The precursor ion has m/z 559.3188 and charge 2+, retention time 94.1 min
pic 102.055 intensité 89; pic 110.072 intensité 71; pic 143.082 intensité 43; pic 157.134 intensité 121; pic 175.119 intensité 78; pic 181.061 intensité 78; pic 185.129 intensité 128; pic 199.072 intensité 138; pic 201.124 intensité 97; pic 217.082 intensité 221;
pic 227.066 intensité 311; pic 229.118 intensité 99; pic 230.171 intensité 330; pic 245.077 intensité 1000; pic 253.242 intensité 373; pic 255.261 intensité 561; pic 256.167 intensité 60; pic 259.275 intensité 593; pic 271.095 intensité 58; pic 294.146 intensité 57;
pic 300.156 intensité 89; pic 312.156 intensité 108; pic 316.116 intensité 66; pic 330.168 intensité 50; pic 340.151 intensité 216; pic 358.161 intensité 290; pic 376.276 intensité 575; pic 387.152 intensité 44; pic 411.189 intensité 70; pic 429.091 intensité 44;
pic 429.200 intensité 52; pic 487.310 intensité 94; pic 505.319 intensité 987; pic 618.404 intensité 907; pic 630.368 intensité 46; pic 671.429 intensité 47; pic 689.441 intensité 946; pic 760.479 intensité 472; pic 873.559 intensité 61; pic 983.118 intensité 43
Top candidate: EDLAALEK(+229.16) - 99%
Molecular formula: C46[13C]4H85N10[15N]O17
Monoisotopic mass: 1116.6229 Da
Precursor error: +0.1 ppm
Intensity explained: 76%
Bonds covered: 6 of 7
Neutral mass: 1116.623 Da
Labelled peaks: y1 at 376.276, y2 at 505.319, y3 at 618.404, y4 at 689.441, y5 at 760.479, y6 at 873.559, b2 at 245.077, b3 at 358.161, b4 at 429.200, y2-H2O at 487.310, y4-H2O at 671.429, b2-H2O at 227.066, b3-H2O at 340.151, b4-H2O at 411.189, a1 at 102.055, a2 at 217.082, a3 at 330.168, internal AA at 143.082, internal LA-CO at 157.134, internal LA at 185.129, internal DL-CO at 201.124, internal DL at 229.118, internal LAA at 256.167, internal DLA at 300.156, tag ion at 230.171

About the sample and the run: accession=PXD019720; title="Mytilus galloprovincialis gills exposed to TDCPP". organism=Mytilus galloprovincialis. Sample conditions: run type: fraction series; material: gills; mixed conditions: control, solvent control (acetone) and TDCPP 10 µg/L at 7 and 28 days; extract: high pH reversed-phase peptide fraction; fraction: fraction 1. Peptides were produced with trypsin as the protease. Mass spectrometer: LTQ Orbitrap Elite.